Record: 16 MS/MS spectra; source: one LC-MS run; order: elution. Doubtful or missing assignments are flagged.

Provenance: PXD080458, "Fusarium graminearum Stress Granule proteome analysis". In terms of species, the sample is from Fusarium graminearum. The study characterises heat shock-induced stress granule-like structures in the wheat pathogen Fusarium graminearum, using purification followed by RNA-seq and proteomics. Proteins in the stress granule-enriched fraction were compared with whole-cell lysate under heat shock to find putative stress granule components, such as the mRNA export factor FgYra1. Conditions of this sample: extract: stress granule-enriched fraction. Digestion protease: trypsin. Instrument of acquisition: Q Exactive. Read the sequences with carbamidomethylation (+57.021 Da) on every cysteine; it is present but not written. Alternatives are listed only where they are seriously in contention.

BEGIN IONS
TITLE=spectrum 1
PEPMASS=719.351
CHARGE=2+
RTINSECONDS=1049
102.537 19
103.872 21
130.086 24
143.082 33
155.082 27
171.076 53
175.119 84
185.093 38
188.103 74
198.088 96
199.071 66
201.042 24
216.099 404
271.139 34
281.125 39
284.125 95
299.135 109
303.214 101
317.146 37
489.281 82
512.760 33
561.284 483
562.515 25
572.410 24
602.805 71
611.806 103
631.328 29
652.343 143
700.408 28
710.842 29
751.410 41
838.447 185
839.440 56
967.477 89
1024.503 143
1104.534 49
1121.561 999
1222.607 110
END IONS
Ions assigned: {"y_1": 175.119, "y_2": 303.214, "y_4": 489.281, "y_5": 652.343, "y_6": 751.410, "y_7": 838.447, "y_8": 967.477, "y_9": 1024.503, "y_9²⁺": 512.760, "y_10": 1121.561, "y_10²⁺": 561.284, "y_11": 1222.607, "y_11²⁺": 611.806, "b_2": 216.099, "b_3": 317.146, "y_10-NH3": 1104.534, "y_11-H2O²⁺": 602.805, "b_2-H2O": 198.088, "b_2-NH3": 199.071, "b_3-H2O": 299.135, "a_2": 188.103, "parent-NH3²⁺": 710.842, "int. PG": 155.082, "int. PGE": 284.125}
Peptide candidates:
1. NTTPGESVYGEKR [secure]
Matched intensity: 89% | Stretches of unproven order: N1-T2, G10-E11

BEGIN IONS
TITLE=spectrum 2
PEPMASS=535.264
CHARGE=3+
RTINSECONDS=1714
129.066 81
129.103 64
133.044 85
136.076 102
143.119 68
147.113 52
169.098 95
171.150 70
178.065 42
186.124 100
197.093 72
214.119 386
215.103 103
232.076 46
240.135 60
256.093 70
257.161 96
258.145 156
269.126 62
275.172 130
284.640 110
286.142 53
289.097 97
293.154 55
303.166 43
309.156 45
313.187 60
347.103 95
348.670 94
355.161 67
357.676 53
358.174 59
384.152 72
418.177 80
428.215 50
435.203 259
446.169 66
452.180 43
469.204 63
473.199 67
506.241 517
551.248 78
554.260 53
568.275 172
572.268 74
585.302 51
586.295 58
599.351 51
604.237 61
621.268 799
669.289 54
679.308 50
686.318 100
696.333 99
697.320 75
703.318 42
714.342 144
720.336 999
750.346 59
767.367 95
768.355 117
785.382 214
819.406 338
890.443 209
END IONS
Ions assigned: {"y_1": 147.113, "y_2": 275.172, "y_3": 435.203, "y_4": 506.241, "y_5": 621.268, "y_6": 720.336, "y_7": 819.406, "y_8": 890.443, "b_2": 214.119, "b_3": 313.187, "b_4": 428.215, "b_7": 714.342, "b_8": 785.382, "y_1-H2O": 129.103, "y_2-H2O": 257.161, "y_2-NH3": 258.145, "y_3-NH3": 418.177, "y_5-NH3": 604.237, "b_2-NH3": 197.093, "b_6-H2O": 568.275, "b_7-H2O": 696.333, "b_7-NH3": 697.320, "b_8-H2O": 767.367, "b_8-NH3": 768.355, "a_2": 186.124, "int. VD": 215.103, "int. AC": 232.076, "int. VDA": 286.142, "int. CQ": 289.097, "int. DAC": 347.103, "int. GTQA": 358.174, "int. VDAC": 446.169, "C(cam) immonium": 133.044}
Peptide candidates:
1. VNVDGTQAVVDACQK [secure]
Matched intensity: 75% | Stretches of unproven order: V1-N2, G5-Q7

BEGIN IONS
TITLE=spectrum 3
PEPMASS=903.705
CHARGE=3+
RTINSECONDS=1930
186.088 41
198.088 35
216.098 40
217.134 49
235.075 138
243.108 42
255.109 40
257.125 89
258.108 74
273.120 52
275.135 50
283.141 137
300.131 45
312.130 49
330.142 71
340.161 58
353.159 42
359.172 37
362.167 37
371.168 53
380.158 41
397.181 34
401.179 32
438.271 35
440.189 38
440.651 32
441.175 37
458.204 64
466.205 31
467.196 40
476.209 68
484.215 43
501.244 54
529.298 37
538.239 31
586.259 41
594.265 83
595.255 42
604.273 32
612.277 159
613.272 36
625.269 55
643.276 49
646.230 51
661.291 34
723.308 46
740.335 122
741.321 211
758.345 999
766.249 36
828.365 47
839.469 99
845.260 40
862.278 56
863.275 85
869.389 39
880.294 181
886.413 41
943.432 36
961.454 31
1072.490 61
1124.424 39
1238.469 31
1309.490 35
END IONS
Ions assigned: {"y_2": 275.135, "y_3": 362.167, "y_5": 476.209, "y_6": 604.273, "y_7": 661.291, "y_8": 758.345, "y_9": 886.413, "y_10": 943.432, "b_2": 235.075, "b_8": 766.249, "b_9": 880.294, "b_11": 1124.424, "b_13": 1238.469, "b_14": 1309.490, "y_2-H2O": 257.125, "y_2-NH3": 258.108, "y_4-H2O": 401.179, "y_5-H2O": 458.204, "y_6-H2O": 586.259, "y_7-H2O": 643.276, "y_8-H2O": 740.335, "y_8-NH3": 741.321, "y_9-NH3": 869.389, "b_9-H2O": 862.278, "b_9-NH3": 863.275, "int. GQ": 186.088, "int. SQ-H2O": 198.088, "int. SQ": 216.098, "int. GQG": 243.108, "int. SGQ-H2O": 255.109, "int. SGQ": 273.120, "int. GQP": 283.141, "int. GQGG": 300.131, "int. QGGS": 330.142, "int. GQPG": 340.161, "int. NPF": 359.172, "int. PGQGG": 397.181, "int. PGQGGS": 484.215}
Peptide candidates:
1. SM(+15.99)MGDGGNNPFGGAGGAGGASGQPGQGGSQQ [favoured]
2. SMM(+15.99)GDGGNNPFGGAGGAGGASGQPGQGGSQQ [outside chance]
The site of the modification is ambiguous.

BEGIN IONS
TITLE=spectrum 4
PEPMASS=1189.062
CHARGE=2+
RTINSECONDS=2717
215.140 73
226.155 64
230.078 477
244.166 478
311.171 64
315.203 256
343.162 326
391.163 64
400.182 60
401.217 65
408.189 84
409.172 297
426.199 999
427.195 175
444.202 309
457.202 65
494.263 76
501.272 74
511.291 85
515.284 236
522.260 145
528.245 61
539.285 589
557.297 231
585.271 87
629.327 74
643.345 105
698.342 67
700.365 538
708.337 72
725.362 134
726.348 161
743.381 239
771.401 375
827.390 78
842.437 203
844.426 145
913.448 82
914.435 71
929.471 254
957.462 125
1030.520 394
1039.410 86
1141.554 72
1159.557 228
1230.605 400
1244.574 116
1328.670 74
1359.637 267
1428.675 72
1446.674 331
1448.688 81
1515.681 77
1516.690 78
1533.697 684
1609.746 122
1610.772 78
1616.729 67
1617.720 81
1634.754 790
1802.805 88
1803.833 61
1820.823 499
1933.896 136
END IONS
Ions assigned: {"y_2": 244.166, "y_3": 315.203, "y_5": 515.284, "y_6": 643.345, "y_7": 700.365, "y_8": 771.401, "y_9": 842.437, "y_10": 929.471, "y_11": 1030.520, "y_12": 1159.557, "y_13": 1230.605, "y_14": 1359.637, "y_15": 1446.674, "y_16": 1533.697, "y_17": 1634.754, "y_18": 1820.823, "b_2": 230.078, "b_3": 343.162, "b_5": 557.297, "b_6": 743.381, "b_7": 844.426, "b_19": 1933.896, "y_2-H2O": 226.155, "y_12-H2O": 1141.554, "y_15-H2O": 1428.675, "y_16-H2O": 1515.681, "y_16-NH3": 1516.690, "y_17-H2O": 1616.729, "y_17-NH3": 1617.720, "y_18-H2O": 1802.805, "y_18-NH3": 1803.833, "b_4-H2O": 426.199, "b_5-H2O": 539.285, "b_6-H2O": 725.362, "b_6-NH3": 726.348, "b_7-NH3": 827.390, "b_8-H2O": 913.448, "b_8-NH3": 914.435, "int. LT": 215.140, "int. QAEA": 400.182, "int. TLW": 401.217}
Peptide candidates:
1. DNLTLWTSSEAETSAAGQAEAPK [secure]
Matched intensity: 81% | Stretches of unproven order: D1-N2, T4-L5, P22-K23

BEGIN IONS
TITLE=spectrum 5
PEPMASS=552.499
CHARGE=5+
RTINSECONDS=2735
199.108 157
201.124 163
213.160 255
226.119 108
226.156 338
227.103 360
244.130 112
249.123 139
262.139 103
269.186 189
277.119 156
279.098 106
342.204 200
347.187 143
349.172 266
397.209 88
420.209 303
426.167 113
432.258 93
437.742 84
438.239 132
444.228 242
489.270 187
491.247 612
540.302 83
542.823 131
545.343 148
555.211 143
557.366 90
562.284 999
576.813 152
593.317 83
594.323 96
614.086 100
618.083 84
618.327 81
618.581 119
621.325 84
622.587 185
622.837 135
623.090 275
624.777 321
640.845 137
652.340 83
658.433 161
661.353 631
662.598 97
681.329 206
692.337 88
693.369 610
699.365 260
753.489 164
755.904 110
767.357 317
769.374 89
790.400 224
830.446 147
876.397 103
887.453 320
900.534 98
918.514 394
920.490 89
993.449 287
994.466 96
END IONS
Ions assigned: {"y_4": 438.239, "y_7": 693.369, "y_7²⁺": 347.187, "y_9": 918.514, "y_11²⁺": 576.813, "y_14²⁺": 699.365, "y_15²⁺": 755.904, "b_2": 201.124, "y_12-H2O²⁺": 618.327}
Peptide candidates:
1. LSAPSHWLLDKLSGTYAPKPSAGPHK [probable]
Matched intensity: 16% | Stretches of unproven order: L1-S2, A3-K11, S13-T15, Y16-A17, P18-K19, P20-A22, G23-K26
Probable second peptide in the scan: LVEFYDPEVAAASDK/3 at m/z 551.94, with b_2 213.160, y_2 262.139, b_3 342.204, y_3 349.172, y_4 420.209, b_4 489.270, y_5 491.247, y_6 562.284, y_7 661.353, b_6 767.357, y_8 790.400, y_9 887.453

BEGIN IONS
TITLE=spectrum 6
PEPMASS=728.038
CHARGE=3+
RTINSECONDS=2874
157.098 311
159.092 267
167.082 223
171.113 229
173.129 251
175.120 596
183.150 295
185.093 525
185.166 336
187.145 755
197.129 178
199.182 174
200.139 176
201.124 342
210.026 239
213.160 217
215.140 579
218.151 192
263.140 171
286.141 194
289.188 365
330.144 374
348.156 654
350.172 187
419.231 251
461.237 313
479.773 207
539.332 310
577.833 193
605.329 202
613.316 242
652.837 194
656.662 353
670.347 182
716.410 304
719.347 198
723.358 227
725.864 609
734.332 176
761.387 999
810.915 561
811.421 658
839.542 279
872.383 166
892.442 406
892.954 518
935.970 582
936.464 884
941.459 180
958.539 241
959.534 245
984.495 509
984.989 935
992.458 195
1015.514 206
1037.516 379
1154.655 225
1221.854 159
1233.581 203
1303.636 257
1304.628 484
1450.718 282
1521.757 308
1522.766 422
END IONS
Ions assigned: {"y_2": 218.151, "y_3": 289.188, "y_5": 461.237, "y_9": 958.539, "y_9²⁺": 479.773, "y_12": 1303.636, "y_13": 1450.718, "y_13²⁺": 725.864, "y_14": 1521.757, "y_14²⁺": 761.387, "y_15²⁺": 810.915, "y_16²⁺": 892.442, "y_17²⁺": 935.970, "y_18²⁺": 984.495, "y_18³⁺": 656.662, "b_2": 215.140, "y_2-H2O": 200.139, "y_2-NH3": 201.124, "b_2-H2O": 197.129, "a_2": 187.145, "int. TPS": 286.141, "int. PSY-H2O": 330.144, "int. PSY": 348.156, "int. SYV": 350.172, "int. VAFT": 419.231, "y_15²⁺+i": 811.421, "y_17²⁺+i": 936.464, "y_9+i": 959.534, "y_18²⁺+i": 984.989, "y_14+i": 1522.766}
Peptide candidates:
1. ITPSYVAFTEDERLVGDAAK [secure]
Matched intensity: 59% | Stretches of unproven order: I1-T2, T9-D11, E12-V15, G16-D17, A19-K20

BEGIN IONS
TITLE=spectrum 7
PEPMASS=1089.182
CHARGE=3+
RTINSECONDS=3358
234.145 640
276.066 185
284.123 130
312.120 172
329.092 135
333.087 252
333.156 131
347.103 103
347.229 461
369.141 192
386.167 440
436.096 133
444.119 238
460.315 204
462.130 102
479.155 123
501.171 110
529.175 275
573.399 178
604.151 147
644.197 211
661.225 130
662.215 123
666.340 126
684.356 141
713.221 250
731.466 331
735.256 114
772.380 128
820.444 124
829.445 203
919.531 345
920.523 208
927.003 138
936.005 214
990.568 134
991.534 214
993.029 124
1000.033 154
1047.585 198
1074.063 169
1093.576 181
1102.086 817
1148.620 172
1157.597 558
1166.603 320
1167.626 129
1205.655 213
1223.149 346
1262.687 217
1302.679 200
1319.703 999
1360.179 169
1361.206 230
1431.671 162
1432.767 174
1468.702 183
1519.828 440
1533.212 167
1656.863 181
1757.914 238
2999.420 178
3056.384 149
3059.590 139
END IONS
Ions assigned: {"y_2": 234.145, "y_3": 347.229, "y_4": 460.315, "y_5": 573.399, "y_7": 731.466, "y_9": 919.531, "y_10": 990.568, "y_11": 1047.585, "y_12": 1148.620, "y_13": 1205.655, "y_14": 1262.687, "y_15": 1319.703, "y_16": 1432.767, "y_17": 1519.828, "y_18": 1656.863, "y_19": 1757.914, "y_20²⁺": 936.005, "y_21²⁺": 1000.033, "y_23²⁺": 1102.086, "y_26²⁺": 1302.679, "y_27²⁺": 1360.179, "y_29²⁺": 1468.702, "y_30²⁺": 1533.212, "b_6": 662.215, "y_20-H2O²⁺": 927.003, "y_21-NH3²⁺": 991.534, "y_23-NH3²⁺": 1093.576, "y_24-NH3²⁺": 1157.597, "y_28-NH3²⁺": 1431.671, "b_3-H2O": 312.120, "b_4-H2O": 369.141, "b_5-H2O": 529.175, "b_6-H2O": 644.197, "int. CD": 276.066, "int. EGC-H2O": 329.092, "int. GCD": 333.087, "int. QGF": 333.156, "int. EGC": 347.103, "int. CDC": 436.096, "int. EGCD": 462.130}
Peptide candidates:
1. EAEGCDCLQGFQITHSLGGGTGAGMGTLLISK [secure]
Matched intensity: 70% | Stretches of unproven order: E1-A2, G4-C5, C7-Q9, G10-F11, G24-M25, G26-T27, S31-K32

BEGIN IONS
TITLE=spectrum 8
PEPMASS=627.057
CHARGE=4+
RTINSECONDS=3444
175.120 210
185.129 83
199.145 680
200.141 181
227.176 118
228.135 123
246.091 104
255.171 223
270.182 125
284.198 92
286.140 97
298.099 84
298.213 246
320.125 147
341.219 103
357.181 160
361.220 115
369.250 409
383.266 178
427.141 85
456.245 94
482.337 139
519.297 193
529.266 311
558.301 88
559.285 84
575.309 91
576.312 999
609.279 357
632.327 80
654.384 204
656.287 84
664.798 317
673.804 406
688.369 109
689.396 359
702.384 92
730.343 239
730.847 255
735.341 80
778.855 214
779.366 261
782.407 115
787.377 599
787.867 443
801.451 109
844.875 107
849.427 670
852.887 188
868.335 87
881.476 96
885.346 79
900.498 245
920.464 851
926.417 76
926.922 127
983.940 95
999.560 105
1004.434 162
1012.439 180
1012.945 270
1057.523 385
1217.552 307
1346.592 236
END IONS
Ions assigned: {"y_1": 175.120, "y_3": 361.220, "y_5": 519.297, "y_6": 576.312, "y_7": 689.396, "y_8": 849.427, "y_9": 920.464, "y_10": 1057.523, "y_10²⁺": 529.266, "y_11": 1217.552, "y_11²⁺": 609.279, "y_12": 1346.592, "y_12²⁺": 673.804, "y_13²⁺": 730.343, "y_15²⁺": 852.887, "y_16²⁺": 926.417, "y_17²⁺": 983.940, "y_17³⁺": 656.287, "y_18²⁺": 1012.439, "b_2": 199.145, "b_3": 298.213, "b_4": 369.250, "b_5": 482.337, "b_7": 654.384, "b_8": 801.451, "y_6-H2O": 558.301, "y_6-NH3": 559.285, "y_12-H2O²⁺": 664.798, "y_14-NH3²⁺": 778.855, "int. AI": 185.129, "int. NI-CO": 200.141, "int. NI": 228.135, "int. MN": 246.091, "int. VVA": 270.182, "int. VAI": 284.198, "int. IGD": 286.140, "int. CH": 298.099, "int. GDF": 320.125, "int. VAIG": 341.219, "int. VVAI": 383.266, "int. ECH": 427.141, "y_13²⁺+i": 730.847, "y_16²⁺+i": 926.922, "y_18²⁺+i": 1012.945}
Peptide candidates:
1. VVVAIGDFMNIECHACIGGTSVR [secure]
Matched intensity: 76% | Stretches of unproven order: M9-N10, G19-T20, S21-V22

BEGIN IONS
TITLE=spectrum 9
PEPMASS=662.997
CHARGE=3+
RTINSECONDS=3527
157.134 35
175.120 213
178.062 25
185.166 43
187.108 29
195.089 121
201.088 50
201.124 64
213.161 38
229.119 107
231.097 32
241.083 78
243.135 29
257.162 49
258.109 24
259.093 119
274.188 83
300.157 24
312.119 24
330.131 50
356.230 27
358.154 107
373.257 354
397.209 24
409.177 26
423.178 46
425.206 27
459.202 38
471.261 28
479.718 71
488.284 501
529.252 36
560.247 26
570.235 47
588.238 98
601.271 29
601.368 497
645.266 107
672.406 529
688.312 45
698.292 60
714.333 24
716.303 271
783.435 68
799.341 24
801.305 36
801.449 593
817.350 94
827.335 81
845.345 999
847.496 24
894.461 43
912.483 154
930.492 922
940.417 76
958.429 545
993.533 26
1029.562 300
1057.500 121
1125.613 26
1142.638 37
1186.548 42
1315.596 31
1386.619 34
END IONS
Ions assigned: {"y_1": 175.120, "y_2": 274.188, "y_3": 373.257, "y_4": 488.284, "y_5": 601.368, "y_6": 672.406, "y_7": 801.449, "y_8": 930.492, "y_9": 1029.562, "y_10": 1142.638, "b_2": 195.089, "b_3": 358.154, "b_4": 459.202, "b_5": 588.238, "b_6": 645.266, "b_7": 716.303, "b_8": 845.345, "b_8²⁺": 423.178, "b_9": 958.429, "b_9²⁺": 479.718, "b_10": 1057.500, "b_10²⁺": 529.252, "b_11": 1186.548, "b_12": 1315.596, "b_13": 1386.619, "y_2-NH3": 257.162, "y_3-NH3": 356.230, "y_4-NH3": 471.261, "y_7-H2O": 783.435, "y_8-H2O": 912.483, "y_10-NH3": 1125.613, "b_5-H2O": 570.235, "b_7-H2O": 698.292, "b_8-H2O": 827.335, "b_9-H2O": 940.417, "a_5": 560.247, "a_7": 688.312, "a_8": 817.350, "int. LV-CO": 185.166, "int. AE": 201.088, "int. VE-CO": 201.124, "int. LV": 213.161, "int. VE": 229.119, "int. TE": 231.097, "int. EE-H2O": 241.083, "int. EL": 243.135, "int. EGA": 258.109, "int. EE": 259.093, "int. AID": 300.157, "int. EEA-H2O": 312.119, "int. EEA": 330.131}
Peptide candidates:
1. GHYTEGAELVEEAIDVVR [secure]
Matched intensity: 96% | Stretches of unproven order: G1-H2

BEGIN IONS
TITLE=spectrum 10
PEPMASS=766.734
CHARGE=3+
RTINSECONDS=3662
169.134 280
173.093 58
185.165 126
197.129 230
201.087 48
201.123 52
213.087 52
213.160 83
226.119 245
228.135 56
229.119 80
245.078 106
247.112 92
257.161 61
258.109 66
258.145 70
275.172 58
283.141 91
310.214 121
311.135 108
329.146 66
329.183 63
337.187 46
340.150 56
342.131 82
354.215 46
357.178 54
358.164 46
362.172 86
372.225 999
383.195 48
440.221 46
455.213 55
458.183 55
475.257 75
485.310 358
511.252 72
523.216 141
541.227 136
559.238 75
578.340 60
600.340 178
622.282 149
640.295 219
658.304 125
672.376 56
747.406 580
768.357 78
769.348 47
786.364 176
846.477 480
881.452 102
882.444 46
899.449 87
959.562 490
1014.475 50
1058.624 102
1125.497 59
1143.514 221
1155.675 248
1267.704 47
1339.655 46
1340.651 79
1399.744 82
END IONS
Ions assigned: {"y_2": 275.172, "y_3": 372.225, "y_4": 485.310, "y_5": 600.340, "y_6": 747.406, "y_7": 846.477, "y_8": 959.562, "y_9": 1058.624, "y_10": 1155.675, "y_10²⁺": 578.340, "y_12": 1399.744, "b_2": 201.087, "b_3": 258.109, "b_4": 329.146, "b_5": 458.183, "b_6": 559.238, "b_7": 658.304, "b_8": 786.364, "b_9": 899.449, "b_10": 1014.475, "b_11": 1143.514, "b_13": 1339.655, "y_2-H2O": 257.161, "y_2-NH3": 258.145, "y_3-H2O": 354.215, "y_11-NH3": 1267.704, "b_4-H2O": 311.135, "b_6-H2O": 541.227, "b_7-H2O": 640.295, "b_8-H2O": 768.357, "b_8-NH3": 769.348, "b_11-H2O": 1125.497, "a_2": 173.093, "int. PV-CO": 169.134, "int. VL-CO": 185.165, "int. PV": 197.129, "int. TV": 201.123, "int. VL": 213.160, "int. PQ": 226.119, "int. VQ": 228.135, "int. ID": 229.119, "int. DE": 245.078, "int. PVL": 310.214, "int. TVQ": 329.183, "int. IDE-H2O": 340.150, "int. DEP": 342.131, "int. QID": 357.178, "int. IDE": 358.164, "int. VFD": 362.172, "int. IDEP": 455.213, "int. LVFD": 475.257}
Peptide candidates:
1. EAGAETVQIDEPVLVFDLPQK [secure]
Matched intensity: 88% | Stretches of unproven order: E1-A2, Q20-K21

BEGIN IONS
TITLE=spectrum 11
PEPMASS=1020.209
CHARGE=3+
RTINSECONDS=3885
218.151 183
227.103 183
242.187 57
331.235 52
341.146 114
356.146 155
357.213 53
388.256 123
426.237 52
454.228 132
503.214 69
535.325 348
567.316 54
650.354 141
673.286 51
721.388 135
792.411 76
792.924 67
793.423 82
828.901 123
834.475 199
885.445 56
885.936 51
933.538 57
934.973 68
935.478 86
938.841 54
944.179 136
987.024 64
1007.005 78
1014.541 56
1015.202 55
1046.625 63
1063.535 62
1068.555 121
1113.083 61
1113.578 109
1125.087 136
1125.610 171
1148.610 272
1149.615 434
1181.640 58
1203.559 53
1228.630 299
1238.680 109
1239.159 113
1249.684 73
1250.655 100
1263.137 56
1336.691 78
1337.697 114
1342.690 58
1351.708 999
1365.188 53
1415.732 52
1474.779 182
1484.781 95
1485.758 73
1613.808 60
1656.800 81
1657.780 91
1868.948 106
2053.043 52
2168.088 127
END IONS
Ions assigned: {"y_2": 218.151, "y_3": 331.235, "y_4": 388.256, "y_5": 535.325, "y_6": 650.354, "y_7": 721.388, "y_8": 834.475, "y_9": 933.538, "y_10": 1046.625, "y_14": 1474.779, "y_18²⁺": 987.024, "y_19²⁺": 1068.555, "y_20²⁺": 1125.087, "y_21²⁺": 1181.640, "y_24²⁺": 1351.708, "y_25³⁺": 944.179, "b_3": 357.213, "b_13²⁺": 792.924, "b_17²⁺": 1007.005, "b_18²⁺": 1063.535, "b_19²⁺": 1113.083, "y_24-H2O²⁺": 1342.690, "parent-NH3³⁺": 1014.541, "int. PE": 227.103, "int. LK": 242.187, "int. PEN": 341.146, "int. PENL": 454.228, "int. PENLL": 567.316, "b_13²⁺+i": 793.423, "b_19²⁺+i": 1113.578}
Peptide candidates:
1. DLKPENLLYLNRDPESDLVLADFGIAK [secure]
Matched intensity: 54% | Stretches of unproven order: D1-L2, P4-N6, L10-D13, P14-D17, A26-K27

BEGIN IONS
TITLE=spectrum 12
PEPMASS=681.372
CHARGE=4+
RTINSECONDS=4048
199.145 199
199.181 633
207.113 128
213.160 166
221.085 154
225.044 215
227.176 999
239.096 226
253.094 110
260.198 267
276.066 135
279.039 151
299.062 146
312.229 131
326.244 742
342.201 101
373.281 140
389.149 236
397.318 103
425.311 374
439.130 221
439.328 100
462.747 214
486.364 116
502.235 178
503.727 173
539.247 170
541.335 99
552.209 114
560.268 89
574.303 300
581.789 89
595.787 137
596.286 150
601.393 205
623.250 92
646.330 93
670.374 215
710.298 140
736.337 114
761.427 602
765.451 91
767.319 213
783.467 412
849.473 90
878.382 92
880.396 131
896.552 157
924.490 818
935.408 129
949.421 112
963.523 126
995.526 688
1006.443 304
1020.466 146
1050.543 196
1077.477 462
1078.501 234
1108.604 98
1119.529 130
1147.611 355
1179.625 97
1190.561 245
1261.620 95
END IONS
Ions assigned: {"y_2": 260.198, "y_3": 373.281, "y_4": 486.364, "y_5": 601.393, "y_6": 761.427, "y_7": 924.490, "y_7²⁺": 462.747, "y_8": 995.526, "y_9": 1108.604, "b_2": 227.176, "b_3": 326.244, "b_4": 425.311, "a_2": 199.181, "a_4": 397.318, "int. VV": 199.145, "int. LV": 213.160, "int. HD": 253.094, "int. CD": 276.066, "int. LVV": 312.229, "int. DLL": 342.201, "int. CDL": 389.149, "int. YCD": 439.130, "int. CDLL": 502.235, "int. PCSIHD": 710.298}
Peptide candidates:
1. LLVVIGPCSIHDPAAALAYCDLLLK [secure]
Matched intensity: 53% | Stretches of unproven order: I5-A16, L24-K25

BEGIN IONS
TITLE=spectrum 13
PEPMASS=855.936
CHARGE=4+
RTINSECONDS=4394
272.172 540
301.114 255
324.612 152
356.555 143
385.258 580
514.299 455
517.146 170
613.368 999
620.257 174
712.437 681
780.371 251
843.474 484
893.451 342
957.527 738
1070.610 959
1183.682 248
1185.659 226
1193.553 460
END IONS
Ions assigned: {"y_2": 272.172, "y_3": 385.258, "y_4": 514.299, "y_5": 613.368, "y_6": 712.437, "y_7": 843.474, "y_8": 957.527, "y_9": 1070.610, "y_10": 1183.682, "b_3": 301.114, "b_11": 1193.553}
Peptide candidates:
1. DGQPVSPFHDIPLYANQEQTILNMVVEIPR [probable]
Matched intensity: 81% | Stretches of unproven order: D1-Q3, P4-I11, P12-T20, P29-R30

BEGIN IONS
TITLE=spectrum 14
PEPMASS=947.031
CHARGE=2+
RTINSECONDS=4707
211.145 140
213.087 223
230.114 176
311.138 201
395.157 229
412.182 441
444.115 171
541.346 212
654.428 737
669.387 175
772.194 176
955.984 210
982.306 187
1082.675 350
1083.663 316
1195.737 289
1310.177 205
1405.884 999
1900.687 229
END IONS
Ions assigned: {"y_5": 541.346, "y_6": 654.428, "y_10": 1082.675, "y_11": 1195.737, "y_13": 1405.884, "int. PL": 211.145, "int. PD": 213.087}
Peptide candidates:
1. SGPDMPLLTLVDLPGLVR [probable]
Matched intensity: 52% | Stretches of unproven order: S1-M5, P6-L7, T9-D12, P14-R18

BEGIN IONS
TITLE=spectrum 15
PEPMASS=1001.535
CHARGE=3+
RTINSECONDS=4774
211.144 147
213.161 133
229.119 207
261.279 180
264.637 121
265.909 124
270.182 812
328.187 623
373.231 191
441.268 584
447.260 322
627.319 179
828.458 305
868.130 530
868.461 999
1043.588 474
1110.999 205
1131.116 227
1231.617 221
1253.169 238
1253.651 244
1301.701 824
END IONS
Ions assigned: {"y_8": 828.458, "y_10": 1043.588, "y_23²⁺": 1131.116, "y_25²⁺": 1253.169, "y_26²⁺": 1301.701, "b_2": 213.161, "b_3": 270.182, "int. PPFVAD": 627.319}
Peptide candidates:
1. VLGMPPFVADFLMGGVSAAVSKTAAAPIER [uncertain]

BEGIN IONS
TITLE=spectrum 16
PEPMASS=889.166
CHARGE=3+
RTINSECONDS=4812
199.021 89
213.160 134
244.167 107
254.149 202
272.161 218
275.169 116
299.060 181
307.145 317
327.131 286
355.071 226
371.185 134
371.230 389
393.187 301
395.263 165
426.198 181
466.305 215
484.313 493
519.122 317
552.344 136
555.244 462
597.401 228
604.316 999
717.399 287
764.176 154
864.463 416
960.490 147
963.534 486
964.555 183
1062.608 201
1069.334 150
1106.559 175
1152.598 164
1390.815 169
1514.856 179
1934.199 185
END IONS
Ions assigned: {"y_2": 307.145, "y_5": 604.316, "y_6": 717.399, "y_7": 864.463, "y_8": 963.534, "y_9": 1062.608, "y_13": 1514.856, "b_3": 272.161, "b_4": 371.230, "b_5": 484.313, "b_6": 597.401, "b_3-H2O": 254.149, "b_5-H2O": 466.305, "a_3": 244.167, "int. LV": 213.160, "int. PND": 327.131, "int. PNDV": 426.198, "int. PIELV": 552.344, "int. PNDVE": 555.244}
Peptide candidates:
1. ASLVLIPNDVEPIELVVFLPSLCK [probable]
Matched intensity: 68% | Stretches of unproven order: A1-L3, P7-E11, P12-L15, P20-L22, C23-K24